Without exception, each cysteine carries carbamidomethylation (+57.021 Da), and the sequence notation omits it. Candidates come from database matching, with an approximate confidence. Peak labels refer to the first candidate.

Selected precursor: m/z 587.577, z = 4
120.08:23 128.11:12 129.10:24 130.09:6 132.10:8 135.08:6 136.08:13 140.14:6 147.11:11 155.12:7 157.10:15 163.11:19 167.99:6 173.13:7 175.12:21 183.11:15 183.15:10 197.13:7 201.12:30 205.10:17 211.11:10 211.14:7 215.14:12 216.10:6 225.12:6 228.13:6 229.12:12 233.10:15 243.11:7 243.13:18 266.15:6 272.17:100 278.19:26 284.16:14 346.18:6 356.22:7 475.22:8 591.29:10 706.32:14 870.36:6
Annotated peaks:
mz,ion
129.10,y1-H2O
120.08,immonium F
284.16,b2
128.11,a1
147.11,y1
266.15,b2-H2O
130.09,y1-NH3
Sequence: [Acetyl]-LQLETEIEALKEELLFMKK
Reliability: 25%
Observed mass: 2346.279 Da

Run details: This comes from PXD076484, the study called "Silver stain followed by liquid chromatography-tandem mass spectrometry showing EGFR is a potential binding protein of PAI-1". This one is from Homo sapiens. The sample: strain: Panc-1; material: pancreatic ductal adenocarcinoma cells; treatment: pull-down with bait Flag-PAI-1; extract: anti-Flag immunoprecipitate. Proteins were cut into peptides with trypsin. Recorded with HCD fragmentation (instrument: Q Exactive Plus).